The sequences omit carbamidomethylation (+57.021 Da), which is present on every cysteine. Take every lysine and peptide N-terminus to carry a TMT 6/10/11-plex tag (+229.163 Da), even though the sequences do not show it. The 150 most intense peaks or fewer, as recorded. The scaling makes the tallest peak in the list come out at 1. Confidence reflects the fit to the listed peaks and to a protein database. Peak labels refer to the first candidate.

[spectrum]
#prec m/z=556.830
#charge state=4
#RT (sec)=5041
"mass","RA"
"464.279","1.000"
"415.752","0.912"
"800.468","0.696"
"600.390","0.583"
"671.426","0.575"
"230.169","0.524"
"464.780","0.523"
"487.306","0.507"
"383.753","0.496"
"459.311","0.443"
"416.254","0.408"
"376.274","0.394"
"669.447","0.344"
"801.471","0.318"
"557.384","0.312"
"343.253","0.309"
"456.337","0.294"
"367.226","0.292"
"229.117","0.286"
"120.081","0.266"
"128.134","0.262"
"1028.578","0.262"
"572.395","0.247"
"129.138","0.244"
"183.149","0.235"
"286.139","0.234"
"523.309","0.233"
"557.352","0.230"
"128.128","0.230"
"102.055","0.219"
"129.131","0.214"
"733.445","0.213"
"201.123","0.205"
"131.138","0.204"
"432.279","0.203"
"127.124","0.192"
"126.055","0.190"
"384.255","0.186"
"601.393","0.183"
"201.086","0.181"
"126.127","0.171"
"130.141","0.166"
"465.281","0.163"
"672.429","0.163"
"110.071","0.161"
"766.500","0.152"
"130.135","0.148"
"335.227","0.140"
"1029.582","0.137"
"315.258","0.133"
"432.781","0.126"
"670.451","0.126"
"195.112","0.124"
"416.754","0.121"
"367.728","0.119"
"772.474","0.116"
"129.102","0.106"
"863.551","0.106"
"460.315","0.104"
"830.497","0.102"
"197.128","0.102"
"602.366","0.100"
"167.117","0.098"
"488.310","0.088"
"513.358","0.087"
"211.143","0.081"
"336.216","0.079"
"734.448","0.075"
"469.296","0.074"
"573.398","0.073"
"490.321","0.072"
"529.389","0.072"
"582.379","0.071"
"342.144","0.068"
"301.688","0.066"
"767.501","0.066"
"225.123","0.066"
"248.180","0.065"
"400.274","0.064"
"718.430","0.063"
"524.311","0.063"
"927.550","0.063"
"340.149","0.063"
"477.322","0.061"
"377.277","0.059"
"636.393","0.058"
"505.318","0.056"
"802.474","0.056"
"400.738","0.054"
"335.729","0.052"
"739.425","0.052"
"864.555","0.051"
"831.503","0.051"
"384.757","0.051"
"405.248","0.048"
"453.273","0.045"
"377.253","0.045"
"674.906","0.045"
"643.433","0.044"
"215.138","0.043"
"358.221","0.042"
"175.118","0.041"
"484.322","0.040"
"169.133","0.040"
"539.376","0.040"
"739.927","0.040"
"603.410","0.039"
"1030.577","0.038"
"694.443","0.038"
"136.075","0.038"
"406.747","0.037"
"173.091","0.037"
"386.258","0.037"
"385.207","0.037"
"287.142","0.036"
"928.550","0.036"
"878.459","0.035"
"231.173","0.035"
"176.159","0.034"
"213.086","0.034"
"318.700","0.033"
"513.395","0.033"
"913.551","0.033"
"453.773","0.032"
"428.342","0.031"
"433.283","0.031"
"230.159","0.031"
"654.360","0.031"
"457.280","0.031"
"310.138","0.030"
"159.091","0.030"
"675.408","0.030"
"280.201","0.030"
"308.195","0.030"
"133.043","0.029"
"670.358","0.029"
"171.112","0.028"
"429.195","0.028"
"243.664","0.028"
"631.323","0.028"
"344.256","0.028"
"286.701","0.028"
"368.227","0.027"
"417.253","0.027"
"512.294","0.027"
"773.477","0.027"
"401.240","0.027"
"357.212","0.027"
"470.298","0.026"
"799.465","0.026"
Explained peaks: 376.274 [y1]; 523.309 [y2]; 636.393 [y3]; 318.700 [y3^2]; 733.445 [y4]; 367.226 [y4^2]; 830.497 [y5]; 415.752 [y5^2]; 927.550 [y6]; 464.279 [y6^2]; 343.253 [b1]; 400.274 [b2]; 487.306 [b3]; 600.390 [b4]; 671.426 [b5]; 800.468 [b6]; 913.551 [b7]; 1028.578 [b8]; 286.701 [y3-64^2]; 669.447 [y4-64]; 335.227 [y4-64^2]; 766.500 [y5-64]; 383.753 [y5-64^2]; 863.551 [y6-64]; 432.279 [y6-64^2]; 469.296 [b3-18]; 582.379 [b4-18]; 315.258 [a1]; 459.311 [a3]; 572.395 [a4]; 643.433 [a5]; 772.474 [a6]; 167.117 [internal PP-28]; 169.133 [internal VP-28]; 171.112 [internal LG]; 173.091 [internal AE-28]; 183.149 [internal PI-28]; 195.112 [internal PP]; 197.128 [internal VP]; 201.086 [internal AE]; 201.123 [internal SI]; 211.143 [internal PI]; 229.117 [internal ID]; 286.139 [internal DLG]; 308.195 [internal PPI]; 385.207 [internal DLGV]; 405.248 [internal PPPI]; 429.195 [internal AEID]; 102.055 [imm E]; 230.169 [cleaved tag]; 126.127 [tag reporter]; 127.124 [tag reporter]; 128.128 [tag reporter]; 128.134 [tag reporter]; 129.131 [tag reporter]; 129.138 [tag reporter]; 130.135 [tag reporter]; 130.141 [tag reporter]; 131.138 [tag reporter]; 231.173 [cleaved tag isotope]; 287.142 [internal DLG isotope]; 335.729 [y4-64^2 isotope]; 344.256 [b1 isotope]; 367.728 [y4^2 isotope]; 368.227 [y4^2 2nd isotope]; 377.277 [y1 isotope]; 384.255 [y5-64^2 isotope]; 384.757 [y5-64^2 2nd isotope]; 416.254 [y5^2 isotope]; 416.754 [y5^2 2nd isotope]; 417.253 [y5^2 3rd isotope]; 432.781 [y6-64^2 isotope]; 433.283 [y6-64^2 2nd isotope]; 460.315 [a3 isotope]; 464.780 [y6^2 isotope]; 465.281 [y6^2 2nd isotope]; 470.298 [b3-18 isotope]; 488.310 [b3 isotope]; 524.311 [y2 isotope]; 573.398 [a4 isotope]; 601.393 [b4 isotope]; 670.451 [y4-64 isotope]; 672.429 [b5 isotope]; 734.448 [y4 isotope]; 767.501 [y5-64 isotope]; 773.477 [a6 isotope]; 801.471 [b6 isotope]; 802.474 [b6 2nd isotope]; 831.503 [y5 isotope]; 864.555 [y6-64 isotope]; 928.550 [y6 isotope]; 1029.582 [b8 isotope]; 1030.577 [b8 2nd isotope]
What it could be:
  LGSIAEIDLGVPPPIM[Oxidation]K (high, 99%)
Modified residues: oxidation on M16; Theoretical neutral mass: 2223.2954 Da; Bonds covered: 14 of 16; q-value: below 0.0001; Organism: Mus musculus

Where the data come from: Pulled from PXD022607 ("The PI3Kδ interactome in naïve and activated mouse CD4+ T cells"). The sample under study is from Mus musculus. Recorded for this sample: material: CD4+ T cell blasts; extract: streptavidin affinity purification; mixed: p110δ-AviTag vs control pull-down, unstimulated vs TCR-stimulated. Digestion protease: trypsin. Mass spectrometer: Q Exactive Plus. Fragmentation method: HCD.